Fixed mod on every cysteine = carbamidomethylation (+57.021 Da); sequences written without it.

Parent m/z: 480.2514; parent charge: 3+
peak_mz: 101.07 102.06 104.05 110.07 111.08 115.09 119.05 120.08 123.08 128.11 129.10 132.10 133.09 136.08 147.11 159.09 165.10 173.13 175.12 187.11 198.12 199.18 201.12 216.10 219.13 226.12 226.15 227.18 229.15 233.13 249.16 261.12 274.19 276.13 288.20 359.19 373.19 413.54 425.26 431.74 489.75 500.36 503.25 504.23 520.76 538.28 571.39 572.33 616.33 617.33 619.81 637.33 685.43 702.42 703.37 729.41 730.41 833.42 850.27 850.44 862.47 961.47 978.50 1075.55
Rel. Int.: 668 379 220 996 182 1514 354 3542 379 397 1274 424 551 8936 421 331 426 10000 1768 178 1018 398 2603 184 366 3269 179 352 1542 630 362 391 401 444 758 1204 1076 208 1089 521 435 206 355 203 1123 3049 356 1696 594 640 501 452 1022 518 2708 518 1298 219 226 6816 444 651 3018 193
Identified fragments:
  175.12 y_1 +R
  288.20 y_2 +L
  425.26 y_3 +H
  572.33 y_4 +F
  703.37 y_5 +M
  850.44 y_6 +F
  978.50 y_7 +Q
  489.75 y_7^2
  1075.55 y_8 +P
  538.28 y_8^2
  359.19 y_8^3
  619.81 y_9^2 +Y
  413.54 y_9^3
  201.12 b_2 +SL
  833.42 y_6-NH3
  961.47 y_7-NH3
  173.13 a_2
  198.12 PQ-CO internal
  226.12 PQ internal
  233.13 YP-CO internal
  261.12 YP internal
  276.13 QF internal
  373.19 PQF internal
  504.23 PQFM internal
  101.07 Imm-Q
  104.05 Imm-M
  110.07 Imm-H
  120.08 Imm-F
  136.08 Imm-Y
Suggested sequence: SLYPQFMFHLR
Match confidence: strong, 90%
Alternative assignments: none
Mods: none | Chemical formula: C69H99N17O15S | Share of listed intensity explained: 76% | Backbone bonds with an ion: 9 of 10 | Precursor neutral mass: 1437.732 Da

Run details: The sample originates from Homo sapiens. Sample details: material: lung tissue; clinical group: adjacent non-malignant lung tissue; method: nanoLC-MS/MS, Q Exactive Plus, data-dependent, label-free. Fragmentation used: HCD.